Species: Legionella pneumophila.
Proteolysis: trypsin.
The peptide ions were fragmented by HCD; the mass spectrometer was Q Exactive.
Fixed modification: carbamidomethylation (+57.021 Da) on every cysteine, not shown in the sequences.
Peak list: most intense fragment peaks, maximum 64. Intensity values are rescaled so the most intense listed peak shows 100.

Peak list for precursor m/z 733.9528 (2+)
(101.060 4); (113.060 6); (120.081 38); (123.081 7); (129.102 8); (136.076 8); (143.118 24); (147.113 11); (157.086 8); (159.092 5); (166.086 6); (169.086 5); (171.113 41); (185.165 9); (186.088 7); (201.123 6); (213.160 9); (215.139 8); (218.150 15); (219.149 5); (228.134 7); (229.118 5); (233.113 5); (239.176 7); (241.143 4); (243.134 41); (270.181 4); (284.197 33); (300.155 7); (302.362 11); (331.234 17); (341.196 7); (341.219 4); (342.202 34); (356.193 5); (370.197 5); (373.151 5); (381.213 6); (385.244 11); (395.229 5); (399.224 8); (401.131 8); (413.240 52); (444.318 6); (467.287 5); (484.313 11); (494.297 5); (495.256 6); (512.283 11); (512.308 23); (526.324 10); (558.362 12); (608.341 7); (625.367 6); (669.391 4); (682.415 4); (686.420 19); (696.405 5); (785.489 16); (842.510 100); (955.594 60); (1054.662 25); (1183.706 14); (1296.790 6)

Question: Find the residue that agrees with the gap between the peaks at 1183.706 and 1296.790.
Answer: For a gap of 113.084, the match is leucine or isoleucine (L/I), with residue mass 113.084.

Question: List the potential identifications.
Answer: AVLEVLGVQNILAK
Conf.: almost certain

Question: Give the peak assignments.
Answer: 129.102 = y1-H2O; 143.118 = a2; 147.113 = y1; 171.113 = b2; 185.165 = internal VL-CO; 201.123 = y2-NH3; 213.160 = internal VL; 215.139 = internal LE-CO; 218.150 = y2; 228.134 = internal VQ; 229.118 = internal EV; 243.134 = internal LE; 270.181 = internal VLG; 284.197 = b3; 331.234 = y3; 341.219 = internal NIL; 342.202 = internal VLE; 356.193 = internal QNI; 385.244 = a4; 395.229 = b4-H2O; 399.224 = internal EVLG; 413.240 = b4; 444.318 = y4; 484.313 = a5; 494.297 = b5-H2O; 512.308 = b5; 558.362 = y5; 669.391 = y6-NH3; 682.415 = b7; 686.420 = y6; 785.489 = y7; 842.510 = y8; 955.594 = y9; 1054.662 = y10; 1183.706 = y11; 1296.790 = y12

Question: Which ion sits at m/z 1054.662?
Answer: m/z 1054.662 is y10: the last 10 residues (VLGVQNILAK), charge 1+.